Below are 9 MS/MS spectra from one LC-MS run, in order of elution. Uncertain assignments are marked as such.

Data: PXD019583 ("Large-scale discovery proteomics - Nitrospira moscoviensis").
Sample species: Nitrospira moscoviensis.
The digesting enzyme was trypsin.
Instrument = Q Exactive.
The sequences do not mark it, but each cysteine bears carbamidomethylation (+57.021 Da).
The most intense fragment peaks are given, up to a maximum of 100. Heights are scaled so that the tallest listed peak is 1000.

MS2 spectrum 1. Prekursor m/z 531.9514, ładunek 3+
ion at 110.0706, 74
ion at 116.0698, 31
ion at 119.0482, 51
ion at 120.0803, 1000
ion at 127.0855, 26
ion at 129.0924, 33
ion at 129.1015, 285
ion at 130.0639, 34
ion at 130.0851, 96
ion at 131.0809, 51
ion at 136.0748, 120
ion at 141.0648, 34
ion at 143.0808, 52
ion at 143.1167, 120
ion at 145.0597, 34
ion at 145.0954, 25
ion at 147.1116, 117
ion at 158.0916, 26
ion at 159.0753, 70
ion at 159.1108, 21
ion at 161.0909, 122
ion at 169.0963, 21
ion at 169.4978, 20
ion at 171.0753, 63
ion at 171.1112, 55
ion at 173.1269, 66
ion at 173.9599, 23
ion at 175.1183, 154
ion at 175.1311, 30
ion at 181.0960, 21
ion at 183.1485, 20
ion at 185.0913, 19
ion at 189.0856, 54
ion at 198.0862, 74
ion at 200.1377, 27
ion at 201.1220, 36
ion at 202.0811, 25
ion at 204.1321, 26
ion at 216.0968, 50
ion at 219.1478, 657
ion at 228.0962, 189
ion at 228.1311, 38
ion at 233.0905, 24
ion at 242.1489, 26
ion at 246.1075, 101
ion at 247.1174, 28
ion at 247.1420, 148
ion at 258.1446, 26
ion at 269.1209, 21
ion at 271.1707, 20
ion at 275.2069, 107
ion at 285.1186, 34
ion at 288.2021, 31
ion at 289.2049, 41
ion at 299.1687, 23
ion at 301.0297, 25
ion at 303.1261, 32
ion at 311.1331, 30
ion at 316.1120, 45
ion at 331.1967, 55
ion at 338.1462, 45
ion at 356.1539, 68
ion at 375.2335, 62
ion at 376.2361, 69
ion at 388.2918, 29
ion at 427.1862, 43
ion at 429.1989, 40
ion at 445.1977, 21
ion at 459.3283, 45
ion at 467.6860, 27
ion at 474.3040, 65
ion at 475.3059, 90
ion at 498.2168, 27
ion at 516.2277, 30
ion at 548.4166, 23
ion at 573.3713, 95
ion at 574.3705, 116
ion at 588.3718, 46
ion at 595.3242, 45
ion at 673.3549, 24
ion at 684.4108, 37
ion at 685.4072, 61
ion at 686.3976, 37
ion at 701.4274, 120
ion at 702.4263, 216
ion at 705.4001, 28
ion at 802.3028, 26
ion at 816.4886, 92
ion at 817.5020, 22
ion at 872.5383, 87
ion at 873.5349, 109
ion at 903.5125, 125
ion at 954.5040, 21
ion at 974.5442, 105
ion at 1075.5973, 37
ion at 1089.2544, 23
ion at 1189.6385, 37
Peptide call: FVASGGTASLDEAIKK (confidence 99%)
Peak annotations:
m/z 147.1116: y1
m/z 275.2069: y2
m/z 388.2918: y3
m/z 459.3283: y4
m/z 588.3718: y5
m/z 816.4886: y7
m/z 903.5125: y8
m/z 974.5442: y9
m/z 1075.5973: y10
m/z 1189.6385: y12
m/z 595.3242: y12^2
m/z 247.1420: b2
m/z 129.1015: y1-H2O
m/z 130.0851: y1-NH3
m/z 219.1478: a2
m/z 198.0862: ASG-H2O internal
m/z 202.0811: SGG internal
m/z 216.0968: ASG internal
m/z 258.1446: VAS internal
m/z 316.1120: DEA internal
m/z 429.1989: LDEA internal
m/z 120.0803: F immonium

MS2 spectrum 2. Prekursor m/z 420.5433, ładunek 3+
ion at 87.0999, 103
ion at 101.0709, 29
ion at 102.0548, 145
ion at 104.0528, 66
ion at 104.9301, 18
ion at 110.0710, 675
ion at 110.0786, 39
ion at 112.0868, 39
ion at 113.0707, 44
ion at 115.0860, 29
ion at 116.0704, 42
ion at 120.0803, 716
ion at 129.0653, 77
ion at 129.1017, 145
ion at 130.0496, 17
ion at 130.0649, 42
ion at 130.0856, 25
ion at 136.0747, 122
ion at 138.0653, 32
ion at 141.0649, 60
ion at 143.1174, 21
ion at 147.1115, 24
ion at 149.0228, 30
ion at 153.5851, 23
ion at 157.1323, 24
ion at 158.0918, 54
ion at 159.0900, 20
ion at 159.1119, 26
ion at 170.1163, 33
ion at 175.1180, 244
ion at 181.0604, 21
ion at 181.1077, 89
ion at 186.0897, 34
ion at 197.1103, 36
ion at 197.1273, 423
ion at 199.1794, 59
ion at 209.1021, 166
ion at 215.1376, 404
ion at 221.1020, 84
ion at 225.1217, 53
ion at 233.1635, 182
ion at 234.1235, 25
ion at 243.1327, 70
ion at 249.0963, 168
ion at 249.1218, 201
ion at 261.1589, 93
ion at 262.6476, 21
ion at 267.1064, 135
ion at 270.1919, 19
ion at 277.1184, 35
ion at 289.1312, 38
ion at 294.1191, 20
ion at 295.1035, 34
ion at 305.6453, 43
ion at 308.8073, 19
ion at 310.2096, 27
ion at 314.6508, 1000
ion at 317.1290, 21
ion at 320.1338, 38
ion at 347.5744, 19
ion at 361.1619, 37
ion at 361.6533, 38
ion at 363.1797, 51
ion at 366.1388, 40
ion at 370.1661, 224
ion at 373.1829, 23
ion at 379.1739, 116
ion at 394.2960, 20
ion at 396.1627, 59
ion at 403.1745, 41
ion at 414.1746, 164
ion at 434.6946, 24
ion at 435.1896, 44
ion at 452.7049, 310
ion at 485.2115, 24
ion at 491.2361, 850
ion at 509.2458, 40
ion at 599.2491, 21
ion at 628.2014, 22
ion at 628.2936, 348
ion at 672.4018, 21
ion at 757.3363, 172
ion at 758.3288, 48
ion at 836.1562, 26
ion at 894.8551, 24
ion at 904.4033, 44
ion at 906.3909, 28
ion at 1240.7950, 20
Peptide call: ELIFEHAGGMR (confidence 99%)
Peak annotations:
m/z 175.1180: y1
m/z 153.5851: y2^2
m/z 363.1797: y3
m/z 491.2361: y5
m/z 628.2936: y6
m/z 314.6508: y6^2
m/z 757.3363: y7
m/z 379.1739: y7^2
m/z 904.4033: y8
m/z 452.7049: y8^2
m/z 509.2458: y9^2
m/z 243.1327: b2
m/z 158.0918: y1-NH3
m/z 289.1312: y2-NH3
m/z 403.1745: y4-NH3
m/z 370.1661: y7-H2O^2
m/z 225.1217: b2-H2O
m/z 102.0548: a1
m/z 215.1376: a2
m/z 101.0709: AG-CO internal
m/z 129.0653: AG internal
m/z 181.1077: HA-CO internal
m/z 209.1021: HA internal
m/z 233.1635: IF-CO internal
m/z 249.0963: EH-H2O internal
m/z 249.1218: FE-CO internal
m/z 261.1589: IF internal
m/z 267.1064: EH internal
m/z 277.1184: FE internal
m/z 396.1627: FEH-H2O internal
m/z 414.1746: FEH internal
m/z 485.2115: FEHA internal
m/z 104.0528: M immonium
m/z 110.0710: H immonium
m/z 112.0868: R-NH3 immonium
m/z 120.0803: F immonium

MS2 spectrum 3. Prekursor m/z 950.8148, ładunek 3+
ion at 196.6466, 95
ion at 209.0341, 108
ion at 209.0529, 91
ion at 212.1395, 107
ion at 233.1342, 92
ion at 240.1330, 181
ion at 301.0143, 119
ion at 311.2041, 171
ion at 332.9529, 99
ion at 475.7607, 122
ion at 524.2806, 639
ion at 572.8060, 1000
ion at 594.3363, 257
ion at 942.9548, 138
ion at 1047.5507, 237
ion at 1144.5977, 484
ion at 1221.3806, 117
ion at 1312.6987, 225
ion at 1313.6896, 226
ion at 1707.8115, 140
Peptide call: APAVATEDTKAPASPMPAPPPASTPPPQR (confidence 60%)
Peak annotations:
m/z 594.3363: y5
m/z 475.7607: y9^2
m/z 1047.5507: y10
m/z 524.2806: y10^2
m/z 1144.5977: y11
m/z 572.8060: y11^2
m/z 1312.6987: y13
m/z 240.1330: b3
m/z 212.1395: a3

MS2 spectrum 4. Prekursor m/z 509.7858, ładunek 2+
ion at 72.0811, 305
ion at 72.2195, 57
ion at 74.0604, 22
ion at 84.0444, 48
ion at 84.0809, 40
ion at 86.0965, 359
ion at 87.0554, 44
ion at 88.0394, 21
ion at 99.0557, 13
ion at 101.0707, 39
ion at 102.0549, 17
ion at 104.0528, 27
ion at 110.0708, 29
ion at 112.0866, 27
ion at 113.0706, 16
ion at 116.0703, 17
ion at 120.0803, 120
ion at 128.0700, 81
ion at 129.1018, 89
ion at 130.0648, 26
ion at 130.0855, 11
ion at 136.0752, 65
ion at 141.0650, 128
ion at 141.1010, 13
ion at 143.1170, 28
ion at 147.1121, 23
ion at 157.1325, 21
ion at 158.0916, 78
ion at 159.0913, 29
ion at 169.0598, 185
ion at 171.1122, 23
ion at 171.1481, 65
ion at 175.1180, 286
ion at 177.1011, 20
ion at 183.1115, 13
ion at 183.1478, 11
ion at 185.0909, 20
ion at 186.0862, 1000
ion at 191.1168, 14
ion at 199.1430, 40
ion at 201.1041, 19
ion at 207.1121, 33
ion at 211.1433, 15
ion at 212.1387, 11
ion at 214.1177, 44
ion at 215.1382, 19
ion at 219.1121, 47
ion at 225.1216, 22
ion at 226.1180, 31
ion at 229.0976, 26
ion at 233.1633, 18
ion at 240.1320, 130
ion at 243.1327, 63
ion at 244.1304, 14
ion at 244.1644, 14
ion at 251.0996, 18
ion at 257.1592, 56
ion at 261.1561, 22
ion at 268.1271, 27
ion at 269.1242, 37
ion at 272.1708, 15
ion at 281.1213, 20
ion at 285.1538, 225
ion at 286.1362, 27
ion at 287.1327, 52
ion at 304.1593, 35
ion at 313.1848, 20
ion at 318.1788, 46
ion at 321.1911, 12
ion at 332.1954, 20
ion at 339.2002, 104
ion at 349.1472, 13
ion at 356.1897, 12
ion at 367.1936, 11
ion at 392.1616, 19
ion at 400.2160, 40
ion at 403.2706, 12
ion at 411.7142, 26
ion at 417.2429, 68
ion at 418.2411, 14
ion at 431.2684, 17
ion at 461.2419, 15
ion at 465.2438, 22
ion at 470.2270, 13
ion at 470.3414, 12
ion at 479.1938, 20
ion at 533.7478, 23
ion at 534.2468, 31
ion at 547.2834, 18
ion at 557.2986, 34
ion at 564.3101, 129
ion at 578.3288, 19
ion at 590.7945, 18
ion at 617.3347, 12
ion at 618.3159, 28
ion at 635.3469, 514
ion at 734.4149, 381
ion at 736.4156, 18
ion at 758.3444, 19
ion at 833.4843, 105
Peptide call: NVAFGIIER (confidence 98%)
Peak annotations:
m/z 175.1180: y1
m/z 304.1593: y2
m/z 417.2429: y3
m/z 734.4149: y6
m/z 214.1177: b2
m/z 285.1538: b3
m/z 158.0916: y1-NH3
m/z 287.1327: y2-NH3
m/z 400.2160: y3-NH3
m/z 268.1271: b3-NH3
m/z 87.0554: a1
m/z 257.1592: a3
m/z 318.1788: VAF internal
m/z 72.0811: V immonium
m/z 84.0444: E-H2O immonium
m/z 86.0965: L/I immonium
m/z 102.0549: E immonium
m/z 112.0866: R-NH3 immonium
m/z 120.0803: F immonium

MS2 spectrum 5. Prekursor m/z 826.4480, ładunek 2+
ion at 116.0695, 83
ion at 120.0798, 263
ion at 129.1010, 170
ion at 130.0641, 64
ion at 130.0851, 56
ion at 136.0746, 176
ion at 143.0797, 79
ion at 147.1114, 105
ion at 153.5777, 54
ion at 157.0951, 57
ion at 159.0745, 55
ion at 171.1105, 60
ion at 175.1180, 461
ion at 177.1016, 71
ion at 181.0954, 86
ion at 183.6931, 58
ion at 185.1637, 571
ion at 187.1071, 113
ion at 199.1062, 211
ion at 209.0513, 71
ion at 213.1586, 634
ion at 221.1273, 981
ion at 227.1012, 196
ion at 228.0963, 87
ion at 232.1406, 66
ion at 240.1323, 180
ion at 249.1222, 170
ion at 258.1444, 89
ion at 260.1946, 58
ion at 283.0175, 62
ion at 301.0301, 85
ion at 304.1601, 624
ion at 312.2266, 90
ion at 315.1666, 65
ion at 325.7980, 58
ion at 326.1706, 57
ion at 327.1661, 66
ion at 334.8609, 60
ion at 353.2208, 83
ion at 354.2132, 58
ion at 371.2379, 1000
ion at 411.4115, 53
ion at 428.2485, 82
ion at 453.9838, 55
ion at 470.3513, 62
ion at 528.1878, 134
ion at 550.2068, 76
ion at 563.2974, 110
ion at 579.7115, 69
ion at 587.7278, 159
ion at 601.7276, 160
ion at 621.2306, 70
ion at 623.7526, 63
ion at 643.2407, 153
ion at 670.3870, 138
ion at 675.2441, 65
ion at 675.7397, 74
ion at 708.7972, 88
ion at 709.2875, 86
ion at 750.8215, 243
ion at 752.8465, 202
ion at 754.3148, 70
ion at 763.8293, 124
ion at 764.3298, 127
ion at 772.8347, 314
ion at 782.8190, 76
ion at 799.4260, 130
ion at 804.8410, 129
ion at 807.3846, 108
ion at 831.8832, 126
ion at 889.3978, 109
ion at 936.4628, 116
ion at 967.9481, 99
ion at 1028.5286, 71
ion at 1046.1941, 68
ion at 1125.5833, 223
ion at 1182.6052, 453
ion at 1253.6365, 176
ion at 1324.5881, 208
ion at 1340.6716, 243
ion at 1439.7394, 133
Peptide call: VLVSAGPTQEALDPVR (confidence 99%)
Peak annotations:
m/z 175.1180: y1
m/z 371.2379: y3
m/z 670.3870: y6
m/z 799.4260: y7
m/z 1028.5286: y9
m/z 1125.5833: y10
m/z 563.2974: y10^2
m/z 1182.6052: y11
m/z 1253.6365: y12
m/z 1340.6716: y13
m/z 1439.7394: y14
m/z 213.1586: b2
m/z 312.2266: b3
m/z 354.2132: y3-NH3
m/z 185.1637: a2
m/z 240.1323: VSA-H2O internal
m/z 258.1444: VSA internal
m/z 315.1666: VSAG internal
m/z 326.1706: LDP internal
m/z 327.1661: PTQ internal

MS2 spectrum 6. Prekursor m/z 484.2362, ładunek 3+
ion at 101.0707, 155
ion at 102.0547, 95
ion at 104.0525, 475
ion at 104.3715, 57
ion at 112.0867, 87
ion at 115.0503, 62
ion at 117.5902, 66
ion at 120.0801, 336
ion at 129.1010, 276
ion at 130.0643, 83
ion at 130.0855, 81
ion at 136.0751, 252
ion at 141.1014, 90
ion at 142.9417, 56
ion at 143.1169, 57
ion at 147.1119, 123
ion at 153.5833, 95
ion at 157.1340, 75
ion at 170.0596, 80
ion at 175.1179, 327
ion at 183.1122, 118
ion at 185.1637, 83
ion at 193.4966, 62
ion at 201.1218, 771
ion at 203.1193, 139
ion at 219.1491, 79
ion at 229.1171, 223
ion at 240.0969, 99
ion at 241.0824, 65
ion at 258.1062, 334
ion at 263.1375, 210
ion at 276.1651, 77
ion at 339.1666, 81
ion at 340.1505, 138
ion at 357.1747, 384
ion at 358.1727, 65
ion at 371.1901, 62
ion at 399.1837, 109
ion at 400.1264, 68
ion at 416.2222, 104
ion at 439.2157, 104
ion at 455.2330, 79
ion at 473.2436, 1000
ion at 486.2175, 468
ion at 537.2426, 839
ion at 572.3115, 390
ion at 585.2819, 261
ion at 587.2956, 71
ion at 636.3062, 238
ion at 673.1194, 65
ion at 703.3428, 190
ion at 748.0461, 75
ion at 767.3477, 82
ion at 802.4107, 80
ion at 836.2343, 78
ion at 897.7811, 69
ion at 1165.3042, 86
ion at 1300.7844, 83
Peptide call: DIQEVVMVGGM[+15.9949]TR (confidence 99%)
Peak annotations:
m/z 175.1179: y1
m/z 276.1651: y2
m/z 537.2426: y5
m/z 636.3062: y6
m/z 767.3477: y7
m/z 229.1171: b2
m/z 357.1747: b3
m/z 486.2175: b4
m/z 585.2819: b5
m/z 416.2222: y4-CH4SO
m/z 473.2436: y5-CH4SO
m/z 572.3115: y6-CH4SO
m/z 339.1666: b3-H2O
m/z 340.1505: b3-NH3
m/z 201.1218: a2
m/z 115.0503: GG internal
m/z 240.0969: QE-H2O internal
m/z 258.1062: QE internal
m/z 371.1901: IQE internal
m/z 101.0707: Q immonium
m/z 102.0547: E immonium
m/z 104.0525: M immonium
m/z 112.0867: R-NH3 immonium

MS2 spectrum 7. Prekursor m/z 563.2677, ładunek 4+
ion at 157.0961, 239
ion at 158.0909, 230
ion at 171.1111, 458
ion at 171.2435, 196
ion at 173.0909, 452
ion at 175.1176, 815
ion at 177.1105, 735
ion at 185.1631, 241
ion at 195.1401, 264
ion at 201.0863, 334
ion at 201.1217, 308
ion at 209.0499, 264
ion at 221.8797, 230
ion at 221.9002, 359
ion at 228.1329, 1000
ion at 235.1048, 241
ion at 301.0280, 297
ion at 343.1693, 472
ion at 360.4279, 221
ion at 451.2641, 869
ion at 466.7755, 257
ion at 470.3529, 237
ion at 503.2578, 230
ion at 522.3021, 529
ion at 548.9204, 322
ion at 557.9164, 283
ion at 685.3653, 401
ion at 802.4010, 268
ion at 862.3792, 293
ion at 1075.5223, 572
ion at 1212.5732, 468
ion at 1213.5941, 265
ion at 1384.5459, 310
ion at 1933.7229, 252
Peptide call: GGLVAEDGTTHHGAFDYAYLR (confidence 90%)
Peak annotations:
m/z 175.1176: y1
m/z 451.2641: y3
m/z 522.3021: y4
m/z 685.3653: y5
m/z 1075.5223: y9
m/z 1212.5732: y10
m/z 862.3792: y15^2
m/z 228.1329: b3
m/z 158.0909: y1-NH3
m/z 171.1111: GL internal
m/z 173.0909: AE-CO internal
m/z 201.0863: AE internal
m/z 235.1048: YA internal

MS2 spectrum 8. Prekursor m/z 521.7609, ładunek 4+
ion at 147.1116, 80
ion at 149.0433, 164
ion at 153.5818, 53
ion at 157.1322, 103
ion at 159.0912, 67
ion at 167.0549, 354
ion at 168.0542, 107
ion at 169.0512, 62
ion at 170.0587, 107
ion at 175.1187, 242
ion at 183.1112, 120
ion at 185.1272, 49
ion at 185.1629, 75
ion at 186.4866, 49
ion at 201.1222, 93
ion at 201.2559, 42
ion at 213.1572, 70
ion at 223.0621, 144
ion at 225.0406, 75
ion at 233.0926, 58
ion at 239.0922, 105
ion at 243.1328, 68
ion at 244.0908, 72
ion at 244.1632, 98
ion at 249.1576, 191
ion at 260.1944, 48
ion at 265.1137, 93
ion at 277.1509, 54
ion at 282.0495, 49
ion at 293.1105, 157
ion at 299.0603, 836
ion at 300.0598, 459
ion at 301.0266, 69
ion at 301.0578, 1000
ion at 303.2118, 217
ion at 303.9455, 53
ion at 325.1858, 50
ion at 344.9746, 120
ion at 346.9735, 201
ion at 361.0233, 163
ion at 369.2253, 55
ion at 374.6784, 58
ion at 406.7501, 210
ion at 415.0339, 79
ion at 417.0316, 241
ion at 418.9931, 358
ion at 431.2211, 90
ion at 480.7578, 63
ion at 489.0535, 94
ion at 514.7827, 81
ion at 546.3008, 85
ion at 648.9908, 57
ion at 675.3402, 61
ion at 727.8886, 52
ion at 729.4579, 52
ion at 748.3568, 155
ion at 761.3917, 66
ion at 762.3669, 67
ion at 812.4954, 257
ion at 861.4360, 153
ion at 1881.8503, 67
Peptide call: FKEINEAYEVLSDQDKR (confidence 90%)
Peak annotations:
m/z 175.1187: y1
m/z 303.2118: y2
m/z 546.3008: y4
m/z 748.3568: y6
m/z 374.6784: y6^2
m/z 861.4360: y7
m/z 431.2211: y7^2
m/z 480.7578: y8^2
m/z 761.3917: b6

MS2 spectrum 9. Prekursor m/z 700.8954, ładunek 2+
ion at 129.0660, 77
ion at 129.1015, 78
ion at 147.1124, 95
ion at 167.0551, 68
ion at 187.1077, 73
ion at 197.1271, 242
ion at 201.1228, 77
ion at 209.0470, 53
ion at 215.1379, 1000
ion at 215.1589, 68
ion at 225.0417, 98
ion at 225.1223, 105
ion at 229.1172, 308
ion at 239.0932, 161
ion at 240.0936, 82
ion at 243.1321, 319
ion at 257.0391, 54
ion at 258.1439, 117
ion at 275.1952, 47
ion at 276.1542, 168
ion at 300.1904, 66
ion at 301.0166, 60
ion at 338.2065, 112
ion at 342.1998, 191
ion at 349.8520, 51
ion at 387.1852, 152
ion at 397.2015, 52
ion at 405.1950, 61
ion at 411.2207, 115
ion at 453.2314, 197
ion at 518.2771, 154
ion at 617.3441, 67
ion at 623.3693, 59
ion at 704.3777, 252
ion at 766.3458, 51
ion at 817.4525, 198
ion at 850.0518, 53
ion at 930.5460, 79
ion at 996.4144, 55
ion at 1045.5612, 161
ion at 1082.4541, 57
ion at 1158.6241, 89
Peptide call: EIIDLLSVLEEK (confidence 99%)
Peak annotations:
m/z 147.1124: y1
m/z 276.1542: y2
m/z 405.1950: y3
m/z 518.2771: y4
m/z 617.3441: y5
m/z 704.3777: y6
m/z 817.4525: y7
m/z 930.5460: y8
m/z 1045.5612: y9
m/z 243.1321: b2
m/z 129.1015: y1-H2O
m/z 258.1439: y2-H2O
m/z 387.1852: y3-H2O
m/z 225.1223: b2-H2O
m/z 338.2065: b3-H2O
m/z 453.2314: b4-H2O
m/z 215.1379: a2
m/z 187.1077: SV internal
m/z 201.1228: LS internal
m/z 229.1172: ID internal
m/z 300.1904: LSV internal
m/z 342.1998: IID internal